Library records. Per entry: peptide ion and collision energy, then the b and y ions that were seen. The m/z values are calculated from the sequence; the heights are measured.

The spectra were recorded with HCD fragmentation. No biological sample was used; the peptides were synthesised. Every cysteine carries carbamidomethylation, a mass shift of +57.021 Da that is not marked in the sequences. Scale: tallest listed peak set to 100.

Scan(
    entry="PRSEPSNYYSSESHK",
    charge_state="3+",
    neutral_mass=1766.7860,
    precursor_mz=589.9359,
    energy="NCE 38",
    data=[(147.113, 23, "y1"), (254.161, 7, "b2"), (284.148, 16, "b5(2+)"), (284.172, 18, "y2"), (327.664, 6, "b6(2+)"), (371.204, 19, "y3"), (384.685, 16, "b7(2+)"), (466.217, 11, "b8(2+)"), (470.236, 47, "b4"), (587.278, 19, "y5"), (654.321, 20, "b6"), (674.310, 67, "y6"), (768.363, 100, "b7"), (837.374, 32, "y7"), (931.427, 23, "b8"), (1000.437, 10, "y8")]
)

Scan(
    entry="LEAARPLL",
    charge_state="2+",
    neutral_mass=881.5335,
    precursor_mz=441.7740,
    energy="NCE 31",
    data=[(132.102, 2, "y1"), (243.134, 21, "b2"), (271.158, 1, "b5(2+)"), (342.239, 6, "y3"), (498.340, 3, "y4"), (541.309, 2, "b5"), (569.377, 14, "y5"), (638.362, 2, "b6"), (640.414, 100, "y6"), (751.446, 8, "b7"), (769.457, 49, "y7")]
)

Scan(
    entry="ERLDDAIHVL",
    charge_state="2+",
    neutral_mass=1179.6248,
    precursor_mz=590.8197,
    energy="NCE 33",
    data=[(132.102, 5, "y1"), (231.170, 7, "y2"), (286.151, 1, "b2"), (368.229, 13, "y3"), (475.738, 41, "b8(2+)"), (514.262, 5, "b4"), (525.272, 7, "b9(2+)"), (526.298, 2, "y9(2+)"), (552.350, 1, "y5"), (629.289, 17, "b5"), (700.326, 31, "b6"), (813.410, 100, "b7"), (950.469, 10, "b8")]
)

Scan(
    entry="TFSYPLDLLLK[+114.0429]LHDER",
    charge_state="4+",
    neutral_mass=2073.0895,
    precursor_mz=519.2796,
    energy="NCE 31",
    data=[(175.119, 9, "y1"), (249.123, 19, "b2"), (304.162, 31, "y2"), (335.169, 4, "y5(2+)"), (336.155, 9, "b3"), (379.884, 4, "y8(3+)"), (417.579, 6, "y9(3+)"), (419.188, 15, "y3"), (456.238, 34, "y6(2+)"), (499.219, 17, "b4"), (512.780, 85, "y7(2+)"), (525.967, 61, "y12(3+)"), (556.247, 21, "y4"), (569.322, 78, "y8(2+)"), (596.271, 22, "b5"), (625.864, 30, "y9(2+)"), (669.331, 28, "y5"), (683.378, 100, "y10(2+)"), (739.920, 18, "y11(2+)"), (788.446, 39, "y12(2+)"), (824.383, 12, "b7"), (911.469, 21, "y6"), (1024.553, 13, "y7"), (1137.637, 4, "y8")]
)

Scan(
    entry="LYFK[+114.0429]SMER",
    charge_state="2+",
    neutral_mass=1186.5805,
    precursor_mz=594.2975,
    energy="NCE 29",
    data=[(175.119, 9, "y1"), (277.155, 25, "b2"), (304.162, 4, "y2"), (382.690, 4, "y5(2+)"), (424.223, 2, "b3"), (435.202, 7, "y3"), (456.224, 43, "y6(2+)"), (522.234, 46, "y4"), (537.755, 22, "y7(2+)"), (666.361, 3, "b4"), (764.372, 43, "y5"), (911.440, 100, "y6"), (1074.504, 18, "y7")]
)

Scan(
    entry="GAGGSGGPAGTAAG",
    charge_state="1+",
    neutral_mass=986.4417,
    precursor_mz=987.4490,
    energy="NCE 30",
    data=[(544.273, 100, "y7"), (601.294, 28, "y8"), (612.274, 40, "b9"), (669.295, 23, "b10"), (770.343, 21, "b11"), (802.369, 16, "y11"), (841.380, 44, "b12"), (859.390, 35, "y12"), (912.417, 25, "b13")]
)

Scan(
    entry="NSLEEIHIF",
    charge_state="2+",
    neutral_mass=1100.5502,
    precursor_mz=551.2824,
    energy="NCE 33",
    data=[(166.086, 100, "y1"), (202.082, 72, "b2"), (279.170, 17, "y2"), (315.166, 33, "b3"), (416.229, 97, "y3"), (529.313, 24, "y4"), (658.356, 38, "y5"), (787.398, 88, "y6"), (900.483, 50, "y7")]
)

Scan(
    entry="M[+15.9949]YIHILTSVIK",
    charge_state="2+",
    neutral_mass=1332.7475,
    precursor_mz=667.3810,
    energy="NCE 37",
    data=[(147.113, 100, "y1"), (260.197, 62, "y2"), (311.106, 33, "b2"), (359.265, 10, "y3"), (394.212, 4, "b6(2+)"), (424.190, 39, "b3"), (446.297, 6, "y4"), (455.790, 29, "y8(2+)"), (512.332, 4, "y9(2+)"), (547.345, 15, "y5"), (561.249, 41, "b4"), (593.863, 5, "y10(2+)"), (660.429, 45, "y6"), (674.333, 28, "b5"), (773.513, 27, "y7"), (787.417, 18, "b6"), (888.465, 10, "b7"), (910.572, 33, "y8"), (975.497, 14, "b8"), (1023.656, 14, "y9")]
)

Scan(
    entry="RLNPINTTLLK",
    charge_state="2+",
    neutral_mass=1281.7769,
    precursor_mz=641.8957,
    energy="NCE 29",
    data=[(147.113, 42, "y1"), (260.197, 45, "y2"), (297.690, 5, "b5(2+)"), (354.711, 4, "b6(2+)"), (373.281, 11, "y3"), (384.235, 10, "b3"), (405.235, 8, "b7(2+)"), (455.759, 6, "b8(2+)"), (474.329, 4, "y4"), (512.301, 4, "b9(2+)"), (568.843, 2, "b10(2+)"), (575.376, 5, "y5"), (594.372, 18, "b5"), (689.419, 6, "y6"), (708.415, 14, "b6"), (809.463, 12, "b7"), (899.556, 6, "y8"), (910.510, 48, "b8"), (1023.595, 100, "b9"), (1126.683, 3, "y10"), (1136.679, 61, "b10")]
)

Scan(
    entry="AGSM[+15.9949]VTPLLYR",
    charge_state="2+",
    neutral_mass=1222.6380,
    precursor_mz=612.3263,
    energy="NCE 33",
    data=[(129.066, 3, "b2"), (175.119, 12, "y1"), (216.098, 9, "b3"), (331.205, 2, "y5(2+)"), (338.182, 8, "y2"), (363.133, 11, "b4"), (451.266, 5, "y3"), (462.202, 3, "b5"), (504.781, 2, "y8(2+)"), (563.249, 2, "b6"), (564.350, 3, "y4"), (661.403, 100, "y5"), (762.451, 78, "y6"), (861.519, 52, "y7"), (1008.555, 4, "y8")]
)

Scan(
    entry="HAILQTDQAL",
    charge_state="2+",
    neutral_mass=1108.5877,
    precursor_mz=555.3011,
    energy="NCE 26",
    data=[(132.102, 37, "y1"), (203.139, 58, "y2"), (209.103, 13, "b2"), (282.169, 20, "b5(2+)"), (322.187, 21, "b3"), (331.198, 8, "y3"), (332.692, 12, "b6(2+)"), (390.206, 34, "b7(2+)"), (435.271, 36, "b4"), (446.225, 5, "y4"), (454.235, 36, "b8(2+)"), (489.754, 100, "b9(2+)"), (547.272, 6, "y5"), (563.330, 86, "b5"), (664.378, 36, "b6"), (675.331, 2, "y6"), (779.405, 63, "b7"), (907.463, 93, "b8"), (978.500, 43, "b9")]
)